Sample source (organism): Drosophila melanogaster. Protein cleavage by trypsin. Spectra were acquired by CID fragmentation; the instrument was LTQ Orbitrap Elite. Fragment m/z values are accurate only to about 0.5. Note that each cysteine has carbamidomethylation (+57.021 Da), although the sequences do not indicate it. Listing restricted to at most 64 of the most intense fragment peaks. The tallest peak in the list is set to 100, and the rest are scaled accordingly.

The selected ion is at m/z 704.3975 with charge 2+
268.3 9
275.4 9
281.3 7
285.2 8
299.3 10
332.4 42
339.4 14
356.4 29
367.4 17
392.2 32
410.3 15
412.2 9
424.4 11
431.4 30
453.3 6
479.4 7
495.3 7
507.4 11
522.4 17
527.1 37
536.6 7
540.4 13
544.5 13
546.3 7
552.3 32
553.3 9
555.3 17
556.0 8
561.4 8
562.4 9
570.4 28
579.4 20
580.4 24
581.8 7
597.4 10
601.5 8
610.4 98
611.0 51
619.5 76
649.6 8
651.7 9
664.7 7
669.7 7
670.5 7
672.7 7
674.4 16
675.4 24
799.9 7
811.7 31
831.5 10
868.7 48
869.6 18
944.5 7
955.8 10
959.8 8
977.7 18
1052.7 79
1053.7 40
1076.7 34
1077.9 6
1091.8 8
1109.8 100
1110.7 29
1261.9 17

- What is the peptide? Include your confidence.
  {"GLQGPSGLPGLVGQK": "near certain"}

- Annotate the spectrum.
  {"y2": 275.4, "b3-H2O": 281.3, "b3": 299.3, "y3": 332.4, "b4-NH3": 339.4, "b4": 356.4, "y4": 431.4, "b5": 453.3, "b6-H2O": 522.4, "y11(2+)": 527.1, "b6": 540.4, "y5": 544.5, "b7-H2O": 579.4, "b7-NH3": 580.4, "b7": 597.4, "y6": 601.5, "y13(2+)": 619.5, "y8": 811.7, "y9": 868.7, "y9 13C": 869.6, "y10": 955.8, "b11-H2O": 959.8, "b11": 977.7, "y11": 1052.7, "y11 13C": 1053.7, "b12": 1076.7, "b12 13C": 1077.9, "y12-H2O": 1091.8, "y12": 1109.8, "y12 13C": 1110.7, "b14": 1261.9}

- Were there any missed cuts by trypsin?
  No site was missed.